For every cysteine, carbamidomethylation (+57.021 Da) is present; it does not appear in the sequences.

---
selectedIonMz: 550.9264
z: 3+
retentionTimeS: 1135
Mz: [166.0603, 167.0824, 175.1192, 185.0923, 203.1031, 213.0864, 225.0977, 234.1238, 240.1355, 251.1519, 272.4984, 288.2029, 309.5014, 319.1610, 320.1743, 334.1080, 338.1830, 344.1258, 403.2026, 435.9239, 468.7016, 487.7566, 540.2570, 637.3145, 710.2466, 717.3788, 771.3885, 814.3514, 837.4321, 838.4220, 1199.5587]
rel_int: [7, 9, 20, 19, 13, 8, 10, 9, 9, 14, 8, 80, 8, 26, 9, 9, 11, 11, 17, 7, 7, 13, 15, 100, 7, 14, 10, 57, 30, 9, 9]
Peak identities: 175.12: y1 +R; 403.20: y3 +NN; 540.26: y4 +H; 637.31: y5 +P; 319.16: y5++; 837.43: y7 +SI; 487.76: y8++ +H; 814.35: b7; 213.09: b2-H2O; 344.13: b3-H2O; 203.10: a2; 225.10: internal HS; 251.15: internal IH; 334.11: internal MSD; 338.18: internal IHS
Putative IDs:
#1 ETMSDIHSIPHNNR, 90%
Molecular formula: C67H107N23O24S
Calculated monoisotopic mass: 1649.7580 Da
Mass error: -0.4 ppm
Matched intensity: 61%
Bonds covered: 6 of 13
Observed mass: 1649.757 Da

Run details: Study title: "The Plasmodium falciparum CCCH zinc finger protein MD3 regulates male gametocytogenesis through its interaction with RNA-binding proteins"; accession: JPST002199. Recorded for this sample: organism: Plasmodium falciparum. Digestion enzyme: trypsin. The fragments were produced by HCD.